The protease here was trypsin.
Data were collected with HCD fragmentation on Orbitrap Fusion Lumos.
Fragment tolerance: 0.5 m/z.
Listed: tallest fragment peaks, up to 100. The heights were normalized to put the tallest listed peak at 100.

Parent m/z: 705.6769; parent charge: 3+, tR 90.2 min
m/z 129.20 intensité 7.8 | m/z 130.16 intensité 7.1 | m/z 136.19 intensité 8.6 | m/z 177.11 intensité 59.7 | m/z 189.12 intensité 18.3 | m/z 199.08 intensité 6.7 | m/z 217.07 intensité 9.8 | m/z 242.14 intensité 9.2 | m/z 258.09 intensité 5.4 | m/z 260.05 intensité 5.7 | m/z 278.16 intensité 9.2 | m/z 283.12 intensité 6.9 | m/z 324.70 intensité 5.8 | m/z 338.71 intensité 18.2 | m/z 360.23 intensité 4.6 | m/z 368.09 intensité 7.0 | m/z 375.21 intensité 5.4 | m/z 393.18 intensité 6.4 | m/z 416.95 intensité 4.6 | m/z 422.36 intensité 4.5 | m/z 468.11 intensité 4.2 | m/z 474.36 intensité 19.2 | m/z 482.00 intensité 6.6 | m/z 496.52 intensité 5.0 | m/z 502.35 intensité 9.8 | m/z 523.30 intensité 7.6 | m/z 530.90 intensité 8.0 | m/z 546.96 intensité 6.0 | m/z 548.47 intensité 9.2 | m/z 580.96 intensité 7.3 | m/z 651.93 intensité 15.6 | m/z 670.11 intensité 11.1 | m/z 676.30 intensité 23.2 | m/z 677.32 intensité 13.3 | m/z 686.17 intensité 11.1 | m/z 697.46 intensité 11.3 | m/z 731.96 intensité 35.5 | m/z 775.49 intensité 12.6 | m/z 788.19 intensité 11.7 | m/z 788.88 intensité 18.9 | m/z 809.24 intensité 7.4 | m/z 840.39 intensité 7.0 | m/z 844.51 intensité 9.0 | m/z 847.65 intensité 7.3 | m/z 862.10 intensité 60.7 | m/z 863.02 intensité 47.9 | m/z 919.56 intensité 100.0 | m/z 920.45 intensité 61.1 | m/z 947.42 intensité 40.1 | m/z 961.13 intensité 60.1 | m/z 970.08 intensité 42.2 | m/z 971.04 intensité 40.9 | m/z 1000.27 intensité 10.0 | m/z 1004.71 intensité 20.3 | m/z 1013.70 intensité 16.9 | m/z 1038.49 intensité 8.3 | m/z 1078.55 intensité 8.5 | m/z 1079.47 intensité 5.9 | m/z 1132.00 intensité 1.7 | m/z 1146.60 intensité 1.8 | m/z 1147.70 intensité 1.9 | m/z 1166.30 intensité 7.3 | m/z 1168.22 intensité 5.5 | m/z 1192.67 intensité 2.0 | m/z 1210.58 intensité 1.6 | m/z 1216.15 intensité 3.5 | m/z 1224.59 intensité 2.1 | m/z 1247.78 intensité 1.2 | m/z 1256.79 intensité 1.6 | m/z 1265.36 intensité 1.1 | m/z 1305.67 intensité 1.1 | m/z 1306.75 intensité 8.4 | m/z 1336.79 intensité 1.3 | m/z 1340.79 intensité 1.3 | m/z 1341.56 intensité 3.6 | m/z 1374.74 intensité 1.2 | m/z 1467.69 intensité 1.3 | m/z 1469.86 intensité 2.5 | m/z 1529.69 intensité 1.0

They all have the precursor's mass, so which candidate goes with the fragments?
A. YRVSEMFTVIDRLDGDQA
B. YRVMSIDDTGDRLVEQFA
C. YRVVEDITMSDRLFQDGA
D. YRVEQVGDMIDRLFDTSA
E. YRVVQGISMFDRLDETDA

Chosen: D (YRVEQVGDMIDRLFDTSA).

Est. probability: 0.99
Assigned peaks:
136.19: Y immonium
177.11: y2
260.05: y3-H2O
278.16: y3
338.71: b5++
375.21: y4-H2O
393.18: y4
416.95: b7++
474.36: b8++
530.90: b9-H2O++
548.47: b4
676.30: b5
677.32: b5 13C
731.96: b12++
775.49: b6
788.88: b13++
809.24: y7
862.10: b14++
919.56: b15++
947.42: b8
961.13: b16-H2O++
970.08: b16++
1004.71: b17-H2O++
1013.70: b17++
1078.55: b9
1079.47: b9 13C
1306.75: b11